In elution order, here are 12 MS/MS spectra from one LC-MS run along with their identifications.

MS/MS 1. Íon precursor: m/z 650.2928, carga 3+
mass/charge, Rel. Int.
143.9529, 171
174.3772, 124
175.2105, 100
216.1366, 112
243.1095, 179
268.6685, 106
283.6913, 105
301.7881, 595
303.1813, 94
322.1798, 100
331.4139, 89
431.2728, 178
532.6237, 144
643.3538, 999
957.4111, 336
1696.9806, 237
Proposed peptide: GGQASHSGGFASM(ox)DPDKQR
Confidence: good, 90%
Close rivals: -
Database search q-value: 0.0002; Observed mass: 1947.857 Da; Order not fixed by the main ion series: G1-Q3, A4-A11, S12-D14, P15-D16, Q18-R19
Labelled peaks:
- 216.1366: y3²⁺
- 243.1095: b3
- 303.1813: y2
- 322.1798: y5²⁺
- 431.2728: y3
- 643.3538: y5
- 957.4111: b11

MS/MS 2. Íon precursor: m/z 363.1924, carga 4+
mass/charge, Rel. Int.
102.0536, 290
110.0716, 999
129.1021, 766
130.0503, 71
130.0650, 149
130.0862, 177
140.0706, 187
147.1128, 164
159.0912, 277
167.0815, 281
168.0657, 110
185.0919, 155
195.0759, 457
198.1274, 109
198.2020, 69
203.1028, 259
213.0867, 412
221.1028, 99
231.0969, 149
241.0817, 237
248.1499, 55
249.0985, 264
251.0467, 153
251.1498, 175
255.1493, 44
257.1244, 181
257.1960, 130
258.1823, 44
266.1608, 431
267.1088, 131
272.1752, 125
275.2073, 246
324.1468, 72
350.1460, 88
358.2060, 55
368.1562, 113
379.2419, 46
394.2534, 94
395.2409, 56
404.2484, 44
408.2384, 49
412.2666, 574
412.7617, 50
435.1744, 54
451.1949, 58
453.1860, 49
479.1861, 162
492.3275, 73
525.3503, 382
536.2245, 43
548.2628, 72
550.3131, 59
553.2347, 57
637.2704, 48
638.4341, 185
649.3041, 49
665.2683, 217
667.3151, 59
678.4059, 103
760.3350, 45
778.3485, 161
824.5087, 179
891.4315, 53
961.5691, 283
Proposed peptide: EETEHWLLHKK
Confidence: firm, 99%
Close rivals: -
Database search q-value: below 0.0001; Observed mass: 1448.740 Da; Order not fixed by the main ion series: E1-E4
Labelled peaks:
- 102.0536: a1
- 110.0716: Imm-H
- 129.1021: y1-H2O
- 130.0862: y1-NH3
- 147.1128: y1
- 159.0912: Imm-W
- 231.0969: a2
- 241.0817: b2-H2O
- 249.0985: internal-EH-H2O
- 251.1498: internal-LH
- 257.1960: y2-H2O
- 258.1823: y2-NH3
- 266.1608: internal-HK
- 267.1088: internal-EH
- 275.2073: y2
- 324.1468: internal-HW
- 350.1460: internal-TEH-H2O
- 368.1562: internal-TEH
- 379.2419: internal-LHK
- 394.2534: y3-H2O
- 395.2409: y3-NH3
- 404.2484: y6-NH3²⁺
- 412.2666: y3
- 412.7617: y6²⁺
- 435.1744: internal-EHW-H2O
- 453.1860: internal-EHW
- 492.3275: internal-LLHK
- 525.3503: y4
- 550.3131: internal-HWLL
- 638.4341: y5
- 824.5087: y6
- 961.5691: y7

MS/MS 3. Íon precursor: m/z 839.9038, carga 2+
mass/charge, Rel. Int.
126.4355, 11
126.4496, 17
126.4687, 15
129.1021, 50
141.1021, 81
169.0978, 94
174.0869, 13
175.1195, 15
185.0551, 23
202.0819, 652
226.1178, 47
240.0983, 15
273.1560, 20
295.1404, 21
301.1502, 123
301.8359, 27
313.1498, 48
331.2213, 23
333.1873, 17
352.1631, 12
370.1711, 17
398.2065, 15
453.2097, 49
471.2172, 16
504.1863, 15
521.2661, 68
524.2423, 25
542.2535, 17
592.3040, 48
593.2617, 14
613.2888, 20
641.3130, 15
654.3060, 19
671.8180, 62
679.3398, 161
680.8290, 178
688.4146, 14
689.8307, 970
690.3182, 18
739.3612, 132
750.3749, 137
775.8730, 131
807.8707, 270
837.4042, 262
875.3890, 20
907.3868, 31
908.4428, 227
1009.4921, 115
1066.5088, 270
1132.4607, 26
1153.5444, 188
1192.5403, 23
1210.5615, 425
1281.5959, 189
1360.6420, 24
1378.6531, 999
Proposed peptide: SNVPAGSGTASASASTSRA
Confidence: firm, 99%
Close rivals: -
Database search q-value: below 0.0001; Observed mass: 1677.793 Da; Order not fixed by the main ion series: S1-N2, S15-T16, S17-A19
Labelled peaks:
- 141.1021: internal-PA-CO
- 169.0978: internal-PA
- 174.0869: a2
- 185.0551: b2-NH3
- 202.0819: b2
- 226.1178: internal-PAG
- 273.1560: a3
- 301.1502: b3
- 313.1498: internal-PAGS
- 333.1873: y3
- 370.1711: internal-PAGSG
- 398.2065: b4
- 471.2172: internal-PAGSGT
- 521.2661: y5
- 592.3040: y6
- 613.2888: b7
- 679.3398: y7
- 680.8290: y16-H2O²⁺
- 689.8307: y16²⁺
- 739.3612: y17²⁺
- 750.3749: y8
- 837.4042: y9
- 908.4428: y10
- 1009.4921: y11
- 1066.5088: y12
- 1153.5444: y13
- 1192.5403: y14-H2O
- 1210.5615: y14
- 1281.5959: y15
- 1360.6420: y16-H2O
- 1378.6531: y16

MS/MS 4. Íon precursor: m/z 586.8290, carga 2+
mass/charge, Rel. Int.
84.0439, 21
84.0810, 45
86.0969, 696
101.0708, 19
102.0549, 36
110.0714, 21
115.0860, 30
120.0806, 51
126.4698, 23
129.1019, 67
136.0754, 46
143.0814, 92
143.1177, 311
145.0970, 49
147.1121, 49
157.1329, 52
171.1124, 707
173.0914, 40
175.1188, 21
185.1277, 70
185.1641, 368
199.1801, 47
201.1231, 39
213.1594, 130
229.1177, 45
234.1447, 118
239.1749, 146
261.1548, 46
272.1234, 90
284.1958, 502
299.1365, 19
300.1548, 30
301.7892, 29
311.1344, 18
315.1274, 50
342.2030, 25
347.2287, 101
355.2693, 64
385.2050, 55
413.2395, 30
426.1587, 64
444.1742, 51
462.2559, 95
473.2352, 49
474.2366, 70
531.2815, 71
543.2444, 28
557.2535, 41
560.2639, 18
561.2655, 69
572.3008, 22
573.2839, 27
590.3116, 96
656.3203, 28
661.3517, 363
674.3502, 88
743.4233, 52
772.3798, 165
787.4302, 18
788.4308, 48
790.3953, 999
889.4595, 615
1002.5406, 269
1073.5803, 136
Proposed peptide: VALVEAQDLSK
Confidence: firm, 99%
Close rivals: -
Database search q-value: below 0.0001; Observed mass: 1171.643 Da; Order not fixed by the main ion series: none
Labelled peaks:
- 84.0439: Imm-E-H2O
- 84.0810: Imm-K-NH3
- 86.0969: Imm-L/I
- 101.0708: Imm-Q
- 102.0549: Imm-E
- 129.1019: y1-H2O
- 143.1177: a2
- 147.1121: y1
- 157.1329: internal-AL-CO
- 171.1124: b2
- 185.1277: internal-AL
- 185.1641: internal-LV-CO
- 201.1231: internal-LS
- 213.1594: internal-LV
- 229.1177: internal-VE
- 234.1447: y2
- 284.1958: b3
- 300.1548: internal-VEA
- 315.1274: internal-AQD
- 342.2030: internal-LVE
- 347.2287: y3
- 413.2395: internal-ALVE
- 444.1742: internal-EAQD
- 462.2559: y4
- 572.3008: y5-H2O
- 573.2839: y5-NH3
- 590.3116: y5
- 661.3517: y6
- 772.3798: y7-H2O
- 790.3953: y7
- 889.4595: y8
- 1002.5406: y9
- 1073.5803: y10
Likely interfering peptide: AAELIISPDNK (2+), giving b2 143.0814, y2 261.1548, b3 272.1234, b4 385.2050, y4 473.2352, y5 560.2639

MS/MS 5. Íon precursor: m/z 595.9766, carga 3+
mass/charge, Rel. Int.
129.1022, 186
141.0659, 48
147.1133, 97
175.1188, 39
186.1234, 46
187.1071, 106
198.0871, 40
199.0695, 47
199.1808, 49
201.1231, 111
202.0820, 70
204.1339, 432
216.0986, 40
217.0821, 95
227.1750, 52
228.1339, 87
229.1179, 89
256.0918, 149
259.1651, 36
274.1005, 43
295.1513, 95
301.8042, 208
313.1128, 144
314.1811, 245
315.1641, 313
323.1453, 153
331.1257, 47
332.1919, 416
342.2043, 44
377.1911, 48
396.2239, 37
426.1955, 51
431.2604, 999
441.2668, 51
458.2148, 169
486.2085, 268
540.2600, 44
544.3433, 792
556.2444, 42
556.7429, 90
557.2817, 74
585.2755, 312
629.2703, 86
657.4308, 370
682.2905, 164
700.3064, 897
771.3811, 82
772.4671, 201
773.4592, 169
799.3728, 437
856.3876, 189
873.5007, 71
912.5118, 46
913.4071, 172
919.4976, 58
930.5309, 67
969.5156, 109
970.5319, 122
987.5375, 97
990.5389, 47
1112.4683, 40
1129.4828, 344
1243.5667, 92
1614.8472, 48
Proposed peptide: AGGHYVDVGGTDLIVQGK
Confidence: firm, 99%
Close rivals: -
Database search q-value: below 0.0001; Observed mass: 1784.908 Da; Order not fixed by the main ion series: A1-H4
Labelled peaks:
- 129.1022: y1-H2O
- 147.1133: y1
- 186.1234: y2-H2O
- 187.1071: y2-NH3
- 198.0871: internal-GGT-H2O
- 199.0695: internal-TD-H2O
- 199.1808: internal-LI-CO
- 201.1231: internal-DL-CO
- 204.1339: y2
- 216.0986: internal-GGT
- 217.0821: internal-TD
- 227.1750: internal-LI
- 228.1339: internal-VQ
- 229.1179: internal-DL
- 256.0918: internal-GTD-H2O
- 274.1005: internal-GTD
- 295.1513: a4
- 314.1811: y3-H2O
- 315.1641: y3-NH3
- 323.1453: b4
- 331.1257: internal-GGTD
- 332.1919: y3
- 342.2043: internal-DLI
- 431.2604: y4
- 441.2668: internal-DLIV
- 458.2148: a5
- 486.2085: b5
- 544.3433: y5
- 556.2444: b12-H2O²⁺
- 557.2817: a6
- 585.2755: b6
- 657.4308: y6
- 682.2905: b7-H2O
- 700.3064: b7
- 771.3811: a8
- 772.4671: y7
- 799.3728: b8
- 856.3876: b9
- 873.5007: y8
- 912.5118: y9-H2O
- 913.4071: b10
- 930.5309: y9
- 970.5319: y10-NH3
- 987.5375: y10
- 1129.4828: b12

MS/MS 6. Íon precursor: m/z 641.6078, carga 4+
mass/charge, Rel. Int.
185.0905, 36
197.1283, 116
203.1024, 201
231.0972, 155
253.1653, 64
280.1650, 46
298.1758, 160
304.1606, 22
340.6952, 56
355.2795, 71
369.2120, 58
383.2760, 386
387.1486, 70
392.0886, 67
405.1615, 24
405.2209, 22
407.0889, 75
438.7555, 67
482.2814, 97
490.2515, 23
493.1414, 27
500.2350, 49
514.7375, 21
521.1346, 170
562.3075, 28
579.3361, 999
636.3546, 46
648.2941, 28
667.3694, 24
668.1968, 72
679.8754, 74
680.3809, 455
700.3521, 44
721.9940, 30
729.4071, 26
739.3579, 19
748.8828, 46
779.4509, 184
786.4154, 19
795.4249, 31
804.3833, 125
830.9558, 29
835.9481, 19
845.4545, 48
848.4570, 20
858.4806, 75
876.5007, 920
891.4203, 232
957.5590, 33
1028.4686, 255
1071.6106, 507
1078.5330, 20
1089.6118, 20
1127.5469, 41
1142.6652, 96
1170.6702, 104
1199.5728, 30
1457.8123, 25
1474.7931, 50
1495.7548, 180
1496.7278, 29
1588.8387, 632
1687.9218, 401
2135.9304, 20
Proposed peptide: TESSLPGHLRPSVINVPVTPGIHR
Confidence: good, 90%
Close rivals: -
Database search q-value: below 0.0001; Observed mass: 2562.402 Da; Order not fixed by the main ion series: T1-E2, L5-I14, G21-R24
Labelled peaks:
- 185.0905: internal-PS
- 197.1283: internal-VP
- 203.1024: a2
- 231.0972: b2
- 280.1650: internal-SLP-H2O
- 298.1758: internal-SLP
- 340.6952: y6²⁺
- 369.2120: internal-TPGI
- 387.1486: b4-H2O
- 405.1615: b4
- 405.2209: internal-LPGH
- 438.7555: y8²⁺
- 482.2814: y4
- 500.2350: b5-H2O
- 562.3075: y5-NH3
- 579.3361: y5
- 680.3809: y6
- 779.4509: y7
- 786.4154: b15-NH3²⁺
- 835.9481: b16-NH3²⁺
- 876.5007: y8
- 957.5590: y9-H2O
- 1071.6106: y10-H2O
- 1089.6118: y10
- 1474.7931: b14
- 1588.8387: b15
- 1687.9218: b16

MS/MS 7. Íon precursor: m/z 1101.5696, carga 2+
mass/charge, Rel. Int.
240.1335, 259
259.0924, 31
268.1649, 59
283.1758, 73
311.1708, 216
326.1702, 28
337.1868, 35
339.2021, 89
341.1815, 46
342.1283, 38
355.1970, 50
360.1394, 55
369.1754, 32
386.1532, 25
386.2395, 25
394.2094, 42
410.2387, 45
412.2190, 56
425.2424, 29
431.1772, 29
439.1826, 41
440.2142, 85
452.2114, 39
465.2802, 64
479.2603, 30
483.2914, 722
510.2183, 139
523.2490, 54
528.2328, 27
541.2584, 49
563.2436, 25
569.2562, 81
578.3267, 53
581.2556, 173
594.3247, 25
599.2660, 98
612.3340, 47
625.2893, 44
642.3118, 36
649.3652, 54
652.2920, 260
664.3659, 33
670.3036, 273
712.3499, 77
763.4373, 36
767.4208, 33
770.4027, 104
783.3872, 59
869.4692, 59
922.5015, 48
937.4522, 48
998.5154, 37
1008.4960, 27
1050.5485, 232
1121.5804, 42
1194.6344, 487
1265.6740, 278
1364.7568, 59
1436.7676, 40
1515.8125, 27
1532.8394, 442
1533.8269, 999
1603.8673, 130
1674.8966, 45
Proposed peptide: EETPAAAPAVAPVEVSAEPPAAK
Confidence: firm, 99%
Close rivals: -
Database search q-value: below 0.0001; Observed mass: 2201.125 Da; Order not fixed by the main ion series: P4-A5, P8-V10, P12-V13, S16-A17, P20-K23
Labelled peaks:
- 240.1335: internal-PAA
- 259.0924: b2
- 268.1649: internal-PAV
- 311.1708: internal-PAAA
- 326.1702: internal-PVE
- 337.1868: internal-PPAA
- 339.2021: internal-APAV
- 341.1815: internal-TPAA
- 342.1283: b3-H2O
- 360.1394: b3
- 386.2395: y4
- 439.1826: b4-H2O
- 479.2603: internal-PAAAPA
- 483.2914: y5
- 510.2183: b5-H2O
- 528.2328: b5
- 581.2556: b6-H2O
- 594.3247: y6-H2O
- 599.2660: b6
- 612.3340: y6
- 642.3118: a7
- 652.2920: b7-H2O
- 670.3036: b7
- 770.4027: y8
- 869.4692: y9
- 937.4522: b10
- 998.5154: y10
- 1008.4960: b11
- 1194.6344: y12
- 1265.6740: y13
- 1515.8125: y16-NH3
- 1532.8394: y16
- 1603.8673: y17
- 1674.8966: y18

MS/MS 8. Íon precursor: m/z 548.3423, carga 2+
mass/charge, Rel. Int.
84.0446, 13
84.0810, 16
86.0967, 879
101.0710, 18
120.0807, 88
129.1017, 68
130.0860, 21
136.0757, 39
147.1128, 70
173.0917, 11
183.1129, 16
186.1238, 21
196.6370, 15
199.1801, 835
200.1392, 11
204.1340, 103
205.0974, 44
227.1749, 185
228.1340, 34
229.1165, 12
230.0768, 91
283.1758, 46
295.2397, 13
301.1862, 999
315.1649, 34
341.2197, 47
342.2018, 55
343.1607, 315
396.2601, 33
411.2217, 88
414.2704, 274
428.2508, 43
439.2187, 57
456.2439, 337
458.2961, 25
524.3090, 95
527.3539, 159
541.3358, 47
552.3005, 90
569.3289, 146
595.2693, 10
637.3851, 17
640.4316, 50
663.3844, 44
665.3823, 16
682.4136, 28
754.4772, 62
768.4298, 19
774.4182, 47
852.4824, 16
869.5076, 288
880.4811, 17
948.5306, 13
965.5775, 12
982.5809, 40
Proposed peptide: LIDNIILPGK
Confidence: firm, 99%
Close rivals: -
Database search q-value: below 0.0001; Observed mass: 1094.670 Da; Order not fixed by the main ion series: none
Labelled peaks:
- 84.0810: Imm-K-NH3
- 86.0967: Imm-L/I
- 129.1017: y1-H2O
- 130.0860: y1-NH3
- 147.1128: y1
- 186.1238: y2-H2O
- 199.1801: a2
- 200.1392: internal-NI-CO
- 204.1340: y2
- 227.1749: b2
- 228.1340: internal-NI
- 229.1165: internal-ID
- 230.0768: internal-DN
- 283.1758: y3-H2O
- 301.1862: y3
- 341.2197: internal-NII
- 342.2018: b3
- 343.1607: internal-IDN
- 396.2601: y4-H2O
- 414.2704: y4
- 428.2508: a4
- 439.2187: b4-NH3
- 456.2439: b4
- 527.3539: y5
- 541.3358: a5
- 552.3005: b5-NH3
- 569.3289: b5
- 640.4316: y6
- 665.3823: b6-NH3
- 682.4136: b6
- 754.4772: y7
- 852.4824: y8-NH3
- 869.5076: y8

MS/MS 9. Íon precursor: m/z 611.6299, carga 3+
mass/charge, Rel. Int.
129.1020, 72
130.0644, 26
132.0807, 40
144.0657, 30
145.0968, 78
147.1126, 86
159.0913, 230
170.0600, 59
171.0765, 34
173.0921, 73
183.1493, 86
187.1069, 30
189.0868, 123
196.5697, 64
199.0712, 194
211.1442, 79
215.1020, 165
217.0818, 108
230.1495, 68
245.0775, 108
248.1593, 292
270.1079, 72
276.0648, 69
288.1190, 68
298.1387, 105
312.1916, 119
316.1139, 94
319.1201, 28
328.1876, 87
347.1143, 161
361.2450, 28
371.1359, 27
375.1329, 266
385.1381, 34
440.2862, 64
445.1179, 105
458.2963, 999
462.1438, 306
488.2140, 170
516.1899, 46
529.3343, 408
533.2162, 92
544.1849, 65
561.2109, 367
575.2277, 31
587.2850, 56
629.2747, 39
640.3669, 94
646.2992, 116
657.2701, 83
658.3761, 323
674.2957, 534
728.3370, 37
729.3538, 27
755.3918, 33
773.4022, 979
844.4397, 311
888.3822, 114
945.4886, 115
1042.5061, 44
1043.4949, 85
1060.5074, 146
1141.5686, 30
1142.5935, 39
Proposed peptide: WC(cam)DVLVDTADEAPLTK
Confidence: firm, 99%
Close rivals: -
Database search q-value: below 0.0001; Observed mass: 1831.868 Da; Order not fixed by the main ion series: W1-C2
Labelled peaks:
- 129.1020: y1-H2O
- 145.0968: internal-TA-CO
- 147.1126: y1
- 159.0913: Imm-W
- 173.0921: internal-TA
- 183.1493: internal-PL-CO
- 187.1069: internal-DV-CO
- 189.0868: internal-DT-CO
- 199.0712: internal-DT-H2O
- 211.1442: internal-PL
- 215.1020: internal-DV
- 217.0818: internal-DT
- 230.1495: y2-H2O
- 245.0775: internal-DE
- 248.1593: y2
- 270.1079: internal-DTA-H2O
- 276.0648: internal-C(cam)D
- 288.1190: internal-DTA
- 298.1387: internal-EAP
- 312.1916: internal-PLT
- 316.1139: internal-ADE
- 319.1201: a2
- 328.1876: internal-DVL
- 347.1143: b2
- 361.2450: y3
- 375.1329: internal-C(cam)DV
- 440.2862: y4-H2O
- 458.2963: y4
- 462.1438: b3
- 488.2140: internal-C(cam)DVL
- 529.3343: y5
- 533.2162: a4
- 561.2109: b4
- 640.3669: y6-H2O
- 646.2992: a5
- 658.3761: y6
- 674.2957: b5
- 755.3918: y7-H2O
- 773.4022: y7
- 844.4397: y8
- 888.3822: b7
- 945.4886: y9
- 1042.5061: y10-H2O
- 1043.4949: y10-NH3
- 1060.5074: y10
- 1141.5686: y11-H2O

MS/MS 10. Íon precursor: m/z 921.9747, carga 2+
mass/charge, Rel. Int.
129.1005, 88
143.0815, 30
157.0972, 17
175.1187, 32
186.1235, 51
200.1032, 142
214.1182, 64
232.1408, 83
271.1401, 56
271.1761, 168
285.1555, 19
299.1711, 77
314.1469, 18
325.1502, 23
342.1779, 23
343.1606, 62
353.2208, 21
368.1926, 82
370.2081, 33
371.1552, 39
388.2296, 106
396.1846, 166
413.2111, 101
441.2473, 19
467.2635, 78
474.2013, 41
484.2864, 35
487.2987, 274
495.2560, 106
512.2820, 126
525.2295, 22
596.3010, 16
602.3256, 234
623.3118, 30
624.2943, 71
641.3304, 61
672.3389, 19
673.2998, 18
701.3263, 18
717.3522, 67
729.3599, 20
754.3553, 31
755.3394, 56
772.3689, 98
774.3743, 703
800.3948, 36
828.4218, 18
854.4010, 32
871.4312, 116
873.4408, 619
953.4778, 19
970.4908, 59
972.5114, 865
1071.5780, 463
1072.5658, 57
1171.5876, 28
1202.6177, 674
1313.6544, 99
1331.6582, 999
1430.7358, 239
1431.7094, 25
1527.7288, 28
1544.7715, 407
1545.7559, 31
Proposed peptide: AAGVNVEMVVVGDDVGVGR
Confidence: firm, 99%
Close rivals: -
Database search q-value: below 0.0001; Observed mass: 1841.935 Da; Order not fixed by the main ion series: G16-V17
Labelled peaks:
- 129.1005: internal-GV-CO
- 143.0815: b2
- 157.0972: internal-GV
- 175.1187: y1
- 186.1235: internal-VN-CO
- 200.1032: b3
- 214.1182: internal-VN
- 232.1408: y2
- 271.1401: internal-GVN
- 271.1761: a4
- 299.1711: b4
- 325.1502: internal-NVE-H2O
- 342.1779: internal-AGVN
- 343.1606: internal-NVE
- 370.2081: internal-GVNV
- 388.2296: y4
- 396.1846: b5-NH3
- 413.2111: b5
- 474.2013: internal-NVEM
- 484.2864: a6
- 487.2987: y5
- 495.2560: b6-NH3
- 512.2820: b6
- 602.3256: y6
- 623.3118: b7-H2O
- 624.2943: b7-NH3
- 641.3304: b7
- 717.3522: y7
- 754.3553: b8-H2O
- 755.3394: b8-NH3
- 772.3689: b8
- 774.3743: y8
- 854.4010: b9-NH3
- 871.4312: b9
- 873.4408: y9
- 953.4778: b10-NH3
- 972.5114: y10
- 1071.5780: y11
- 1202.6177: y12
- 1313.6544: y13-H2O
- 1331.6582: y13
- 1430.7358: y14
- 1544.7715: y15

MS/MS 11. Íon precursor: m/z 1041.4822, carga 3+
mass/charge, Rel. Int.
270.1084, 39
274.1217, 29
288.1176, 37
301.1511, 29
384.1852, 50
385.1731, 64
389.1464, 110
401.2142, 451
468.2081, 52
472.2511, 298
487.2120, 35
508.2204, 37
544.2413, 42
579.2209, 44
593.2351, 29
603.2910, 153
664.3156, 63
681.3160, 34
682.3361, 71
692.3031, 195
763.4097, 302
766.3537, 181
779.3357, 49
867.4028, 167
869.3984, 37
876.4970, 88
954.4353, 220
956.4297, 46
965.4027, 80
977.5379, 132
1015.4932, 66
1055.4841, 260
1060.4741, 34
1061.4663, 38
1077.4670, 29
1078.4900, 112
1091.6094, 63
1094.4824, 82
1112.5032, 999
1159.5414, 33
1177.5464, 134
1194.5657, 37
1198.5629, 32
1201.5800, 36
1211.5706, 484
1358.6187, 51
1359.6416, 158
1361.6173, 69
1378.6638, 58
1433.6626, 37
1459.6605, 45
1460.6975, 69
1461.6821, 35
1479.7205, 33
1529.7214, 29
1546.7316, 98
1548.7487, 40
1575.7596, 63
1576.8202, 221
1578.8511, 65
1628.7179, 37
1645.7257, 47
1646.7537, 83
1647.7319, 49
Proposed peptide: LC(cam)DFGVSGELVNSVADTFVGTSTYMAPER
Confidence: firm, 99%
Close rivals: -
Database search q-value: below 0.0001; Observed mass: 3121.425 Da; Order not fixed by the main ion series: L1-C2, F4-G5, G8-E9, N12-V14, P27-R29
Labelled peaks:
- 270.1084: internal-ADT-H2O
- 274.1217: b2
- 288.1176: internal-ADT
- 301.1511: internal-VNS
- 384.1852: y3-NH3
- 389.1464: b3
- 401.2142: y3
- 472.2511: y4
- 593.2351: b5
- 603.2910: y5
- 664.3156: a6
- 692.3031: b6
- 766.3537: y6
- 779.3357: b7
- 867.4028: y7
- 954.4353: y8
- 965.4027: b9
- 1055.4841: y9
- 1060.4741: b10-H2O
- 1078.4900: b10
- 1094.4824: y10-H2O
- 1112.5032: y10
- 1159.5414: b11-H2O
- 1177.5464: b11
- 1194.5657: y11-NH3
- 1211.5706: y11
- 1358.6187: y12
- 1361.6173: b13-NH3
- 1459.6605: y13
- 1460.6975: b14-NH3
- 1548.7487: b15
- 1628.7179: y15-NH3
- 1645.7257: y15
- 1646.7537: b16-NH3

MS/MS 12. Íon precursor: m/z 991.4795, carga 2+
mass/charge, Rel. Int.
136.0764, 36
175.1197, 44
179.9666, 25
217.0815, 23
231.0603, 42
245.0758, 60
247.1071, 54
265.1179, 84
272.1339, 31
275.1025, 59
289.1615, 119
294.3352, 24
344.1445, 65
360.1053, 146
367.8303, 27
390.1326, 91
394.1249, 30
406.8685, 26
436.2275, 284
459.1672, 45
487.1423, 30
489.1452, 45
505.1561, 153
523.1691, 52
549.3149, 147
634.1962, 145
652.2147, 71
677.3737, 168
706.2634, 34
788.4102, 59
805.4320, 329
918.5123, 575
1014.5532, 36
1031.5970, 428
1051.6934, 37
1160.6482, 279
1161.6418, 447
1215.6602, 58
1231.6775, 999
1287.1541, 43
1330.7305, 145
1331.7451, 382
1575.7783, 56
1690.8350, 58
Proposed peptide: EYDDEVAEILQQLFNR
Confidence: firm, 99%
Close rivals: -
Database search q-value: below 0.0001; Observed mass: 1980.944 Da; Order not fixed by the main ion series: E1-D4
Labelled peaks:
- 136.0764: Imm-Y
- 175.1197: y1
- 217.0815: internal-DE-CO
- 231.0603: internal-DD
- 245.0758: internal-DE
- 265.1179: a2
- 272.1339: y2-NH3
- 275.1025: b2-H2O
- 289.1615: y2
- 344.1445: internal-DEV
- 360.1053: internal-DDE
- 390.1326: b3-H2O
- 394.1249: internal-YDD
- 436.2275: y3
- 505.1561: b4-H2O
- 523.1691: b4
- 549.3149: y4
- 634.1962: b5-H2O
- 652.2147: b5
- 677.3737: y5
- 788.4102: y6-NH3
- 805.4320: y6
- 918.5123: y7
- 1014.5532: y8-NH3
- 1031.5970: y8
- 1160.6482: y9
- 1231.6775: y10
- 1330.7305: y11

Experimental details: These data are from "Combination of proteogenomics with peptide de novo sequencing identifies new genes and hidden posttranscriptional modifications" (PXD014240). The sample material stems from Sordaria macrospora. Recorded for this sample: strain: R19027 (wild type); genotype: wild type; genome: PRJNA391581; material: mycelium; time: 7 days; medium: BMM liquid medium; method: trypsin digestion, pH 8. The peptides result from digestion with trypsin.